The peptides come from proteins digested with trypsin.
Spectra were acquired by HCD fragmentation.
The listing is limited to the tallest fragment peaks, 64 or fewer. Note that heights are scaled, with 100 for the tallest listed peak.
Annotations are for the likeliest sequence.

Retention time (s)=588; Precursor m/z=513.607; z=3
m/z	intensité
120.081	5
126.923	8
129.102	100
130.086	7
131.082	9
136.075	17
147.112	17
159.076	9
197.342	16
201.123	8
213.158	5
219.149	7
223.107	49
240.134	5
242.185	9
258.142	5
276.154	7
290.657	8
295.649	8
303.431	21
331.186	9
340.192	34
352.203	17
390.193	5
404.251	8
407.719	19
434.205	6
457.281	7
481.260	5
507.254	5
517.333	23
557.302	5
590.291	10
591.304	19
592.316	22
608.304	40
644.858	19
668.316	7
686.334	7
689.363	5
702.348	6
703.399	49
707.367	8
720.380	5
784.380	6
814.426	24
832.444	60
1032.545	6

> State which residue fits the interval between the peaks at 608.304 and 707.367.
For a gap of 99.063, the match is valine (V), with residue mass 99.068.

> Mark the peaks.
| m/z | ion |
|---|---|
| 147.112 | y1 +K |
| 276.154 | y2 +E |
| 404.251 | y3 +K |
| 517.333 | y4 +L |
| 703.399 | y6 +GE |
| 352.203 | y6^2+ |
| 832.444 | y7 +E |
| 1032.545 | y9 +TV |
| 644.858 | y11^2+ +KQ |
| 507.254 | b4 |
| 608.304 | b5 +T |
| 707.367 | b6 +V |
| 129.102 | y1-H2O |
| 130.086 | y1-NH3 |
| 258.142 | y2-H2O |
| 814.426 | y7-H2O |
| 407.719 | y7-H2O^2+ |
| 590.291 | b5-H2O |
| 295.649 | b5-H2O^2+ |
| 689.363 | b6-H2O |
| 223.107 | a2 |
| 201.123 | int TV |
| 242.185 | int LK |
| 136.075 | immonium Y |

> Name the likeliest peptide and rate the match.
#1 SYKQTVEGELKEK (prob. 99%)

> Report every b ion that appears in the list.
b4, b5 and b6.

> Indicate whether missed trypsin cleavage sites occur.
2 found, after K3 and K11.

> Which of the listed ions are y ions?
y1, y2, y3, y4, y6, y7, y9 and y11.